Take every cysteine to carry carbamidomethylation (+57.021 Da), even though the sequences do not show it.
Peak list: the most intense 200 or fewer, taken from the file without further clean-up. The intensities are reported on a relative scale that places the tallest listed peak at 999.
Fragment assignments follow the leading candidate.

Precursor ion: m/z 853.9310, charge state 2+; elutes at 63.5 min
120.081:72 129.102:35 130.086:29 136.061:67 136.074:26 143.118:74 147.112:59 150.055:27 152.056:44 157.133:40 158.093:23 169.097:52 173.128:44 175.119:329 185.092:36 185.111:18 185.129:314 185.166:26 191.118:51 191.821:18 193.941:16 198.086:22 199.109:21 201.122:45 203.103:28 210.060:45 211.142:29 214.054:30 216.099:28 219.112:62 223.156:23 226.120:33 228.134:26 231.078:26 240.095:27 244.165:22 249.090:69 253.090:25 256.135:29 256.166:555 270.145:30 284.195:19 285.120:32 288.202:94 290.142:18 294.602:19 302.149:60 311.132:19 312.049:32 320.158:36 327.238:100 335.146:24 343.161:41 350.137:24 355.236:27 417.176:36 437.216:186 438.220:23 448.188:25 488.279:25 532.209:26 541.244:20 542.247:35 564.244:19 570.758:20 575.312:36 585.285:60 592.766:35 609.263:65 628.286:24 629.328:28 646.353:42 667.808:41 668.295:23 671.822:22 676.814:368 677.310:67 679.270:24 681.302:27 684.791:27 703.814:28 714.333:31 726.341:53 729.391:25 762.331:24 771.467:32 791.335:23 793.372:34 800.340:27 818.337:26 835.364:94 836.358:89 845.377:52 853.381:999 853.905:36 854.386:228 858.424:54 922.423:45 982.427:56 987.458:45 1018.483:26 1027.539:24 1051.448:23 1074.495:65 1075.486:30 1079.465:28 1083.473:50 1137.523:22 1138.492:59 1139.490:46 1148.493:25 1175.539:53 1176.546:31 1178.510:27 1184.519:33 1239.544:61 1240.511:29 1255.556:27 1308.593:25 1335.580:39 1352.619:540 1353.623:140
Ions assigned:
175.119,y1
335.146,y2
585.285,y4
714.333,y5
845.377,y6
982.427,y7
1083.473,y8
542.247,y8^2
1184.519,y9
592.766,y9^2
1255.556,y10
628.286,y10^2
1352.619,y11
676.814,y11^2
726.341,y12^2
185.129,b2
256.166,b3
355.236,b4
158.093,y1-NH3
1335.580,y11-NH3
667.808,y11-H2O^2
668.295,y11-NH3^2
157.133,a2
327.238,a4
169.097,int(PA)
185.092,int(TT-H2O)
203.103,int(TT)
270.145,int(PAT)
677.310,y11^2 13C
1353.623,y11 13C
Likeliest peptide: LAAVPATTHMEHLCR
Probability correct: 99%
Next best: -
PTMs: only the fixed ones | Precursor mass error: +4.8 ppm | Share of listed intensity explained: 41% | Cleavages seen: 12 of 14 | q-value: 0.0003 | Protein: Pyruvate kinase (pyk-1, B7WNA0) | Protein positions: 404-418 | Observed mass: 1705.847 Da | Order not shown by the fragments: L1-A2, H12-L13

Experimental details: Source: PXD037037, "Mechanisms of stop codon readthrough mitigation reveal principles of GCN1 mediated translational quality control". Organisms in this study: Caenorhabditis elegans and Homo sapiens. Peptides were generated by digestion with trypsin. Mass spectrometer: Q Exactive HF. Fragmentation method: HCD.